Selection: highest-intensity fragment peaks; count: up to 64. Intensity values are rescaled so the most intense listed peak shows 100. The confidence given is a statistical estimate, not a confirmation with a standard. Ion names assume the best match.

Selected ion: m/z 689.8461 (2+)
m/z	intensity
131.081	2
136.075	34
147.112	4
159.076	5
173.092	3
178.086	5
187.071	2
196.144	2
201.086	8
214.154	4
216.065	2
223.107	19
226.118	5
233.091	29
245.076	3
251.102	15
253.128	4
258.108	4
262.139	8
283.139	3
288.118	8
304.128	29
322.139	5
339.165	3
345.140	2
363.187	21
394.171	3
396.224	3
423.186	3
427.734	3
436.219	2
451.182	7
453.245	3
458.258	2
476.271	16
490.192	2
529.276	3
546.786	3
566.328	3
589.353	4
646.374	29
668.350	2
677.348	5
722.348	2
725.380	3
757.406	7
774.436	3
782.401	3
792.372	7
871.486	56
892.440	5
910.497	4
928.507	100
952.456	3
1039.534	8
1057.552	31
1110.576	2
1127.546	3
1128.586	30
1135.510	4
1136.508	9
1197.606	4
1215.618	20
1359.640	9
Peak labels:
y1	147.112
y2	262.139
y3	363.187
y4	476.271
y5	589.353
y6	646.374
y7	774.436
y8	871.486
y9	928.507
y10	1057.552
y10 2+	529.276
y11	1128.586
y12	1215.618
b2	251.102
b3	322.139
b4	451.182
y4-H2O	458.258
y7-NH3	757.406
y8-NH3 2+	427.734
y9-H2O	910.497
y10-H2O	1039.534
y11-H2O	1110.576
y12-H2O	1197.606
b2-H2O	233.091
b3-H2O	304.128
b5-H2O	490.192
a2	223.107
a4	423.186
SA-CO internal	131.081
SA internal	159.076
AE-CO internal	173.092
EG internal	187.071
AE internal	201.086
PQ internal	226.118
AEG internal	258.108
GPQ internal	283.139
SAE internal	288.118
SAEG internal	345.140
PQGL internal	396.224
imm Y	136.075
Call: YSAEGPQGLLTDK (99%)
Formula: C60H95N15O22 | Calculated mass: 1377.6776 Da | Matched intensity: 86% | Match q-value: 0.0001 | Protein: FMN-dependent NADH:quinone oxidoreductase (azoR, Q932K5)

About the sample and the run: The biological material was derived from Staphylococcus aureus. Experimental condition: extract: insoluble protein fraction, trypsin digest. The proteins were cleaved with trypsin. Data acquired on Q Exactive.